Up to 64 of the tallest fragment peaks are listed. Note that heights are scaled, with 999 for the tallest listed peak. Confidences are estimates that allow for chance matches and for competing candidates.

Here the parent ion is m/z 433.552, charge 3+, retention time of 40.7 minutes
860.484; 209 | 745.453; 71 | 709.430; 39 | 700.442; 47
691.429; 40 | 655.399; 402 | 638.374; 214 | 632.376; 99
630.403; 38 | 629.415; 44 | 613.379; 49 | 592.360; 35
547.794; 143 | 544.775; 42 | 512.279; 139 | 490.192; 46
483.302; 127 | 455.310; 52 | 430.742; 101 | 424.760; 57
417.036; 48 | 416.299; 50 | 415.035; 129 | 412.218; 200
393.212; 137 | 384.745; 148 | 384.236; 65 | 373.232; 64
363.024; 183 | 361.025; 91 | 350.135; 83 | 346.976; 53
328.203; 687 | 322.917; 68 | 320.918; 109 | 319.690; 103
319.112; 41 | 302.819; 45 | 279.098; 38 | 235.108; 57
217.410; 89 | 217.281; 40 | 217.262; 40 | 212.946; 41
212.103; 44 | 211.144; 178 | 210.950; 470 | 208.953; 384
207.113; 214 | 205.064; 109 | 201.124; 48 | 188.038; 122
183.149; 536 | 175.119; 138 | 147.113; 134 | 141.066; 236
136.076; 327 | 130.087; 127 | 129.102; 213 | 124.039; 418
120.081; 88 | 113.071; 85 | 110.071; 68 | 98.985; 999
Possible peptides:
1. GM[+15.9949]AYDLSRIEK 0.99
Calculated monoisotopic mass: 1297.6336 Da
Precursor neutral mass: 1297.634 Da
Order taken from the database: G1-M2, S7-E10
Matched peaks: y1-H2O = 129.102; y1-NH3 = 130.087; imm(Y) = 136.076; b2-CH4SO = 141.066; y1 = 147.113; b2 = 205.064; b3-CH4SO = 212.103; y6 2+ = 373.232; precursor-CH4SO 3+ = 412.218; y7 2+ = 430.742; b5-CH4SO = 490.192; y8 2+ = 512.279; y9 2+ = 547.794; y5 = 632.376; y6 = 745.453; y7 = 860.484

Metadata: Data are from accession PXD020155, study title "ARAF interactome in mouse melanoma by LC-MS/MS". The material is from Mus musculus. Recorded for this sample: strain: NRAS-mutated mouse melanoma cells; material: cultured melanoma cells; medium: HAM F-12 with 10% fetal bovine serum; extract: anti-ARAF immunoprecipitation, on-bead tryptic digest. Protease used: trypsin. Fragmentation: HCD; instrument: Q Exactive HF-X.